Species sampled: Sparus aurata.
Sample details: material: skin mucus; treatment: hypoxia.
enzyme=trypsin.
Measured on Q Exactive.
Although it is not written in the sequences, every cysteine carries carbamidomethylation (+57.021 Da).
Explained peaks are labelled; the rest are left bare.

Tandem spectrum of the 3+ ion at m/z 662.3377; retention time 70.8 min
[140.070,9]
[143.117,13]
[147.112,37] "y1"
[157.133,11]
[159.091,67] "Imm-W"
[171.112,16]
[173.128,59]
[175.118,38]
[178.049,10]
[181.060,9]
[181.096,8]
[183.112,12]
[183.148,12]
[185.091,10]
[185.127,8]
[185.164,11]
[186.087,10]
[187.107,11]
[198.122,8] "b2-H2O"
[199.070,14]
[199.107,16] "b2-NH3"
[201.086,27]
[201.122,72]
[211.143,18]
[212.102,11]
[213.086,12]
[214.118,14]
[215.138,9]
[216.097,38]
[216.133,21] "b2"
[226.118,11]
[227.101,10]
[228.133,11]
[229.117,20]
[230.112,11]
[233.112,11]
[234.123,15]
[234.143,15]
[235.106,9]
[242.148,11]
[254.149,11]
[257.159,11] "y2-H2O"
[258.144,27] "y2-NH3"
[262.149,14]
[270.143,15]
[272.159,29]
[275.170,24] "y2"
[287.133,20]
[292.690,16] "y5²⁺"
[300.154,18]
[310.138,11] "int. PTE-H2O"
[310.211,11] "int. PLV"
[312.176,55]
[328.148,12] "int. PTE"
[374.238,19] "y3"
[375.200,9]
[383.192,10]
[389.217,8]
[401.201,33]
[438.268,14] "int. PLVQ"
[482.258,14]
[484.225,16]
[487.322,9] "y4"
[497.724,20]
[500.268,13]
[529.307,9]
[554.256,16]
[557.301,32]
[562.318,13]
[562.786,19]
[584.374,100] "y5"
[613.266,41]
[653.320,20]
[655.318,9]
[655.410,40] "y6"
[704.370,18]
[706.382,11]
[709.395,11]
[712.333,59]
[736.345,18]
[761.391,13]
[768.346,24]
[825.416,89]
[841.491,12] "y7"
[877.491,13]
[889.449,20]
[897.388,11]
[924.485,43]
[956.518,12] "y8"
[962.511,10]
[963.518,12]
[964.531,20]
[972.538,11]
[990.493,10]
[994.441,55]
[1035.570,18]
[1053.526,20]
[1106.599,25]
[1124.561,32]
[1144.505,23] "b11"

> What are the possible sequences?
SKPTEVNGSEDWAPLVQK 0.99

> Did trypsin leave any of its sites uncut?
No missed cleavages.

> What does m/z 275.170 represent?
The ion y2 gives the peak at m/z 275.170; it corresponds to the last 2 residues (QK), charge 1+.

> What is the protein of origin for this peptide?
Uncharacterized LOC115567583 (si:ch73-95l15.5, A0A671VA61), residues 427 to 444.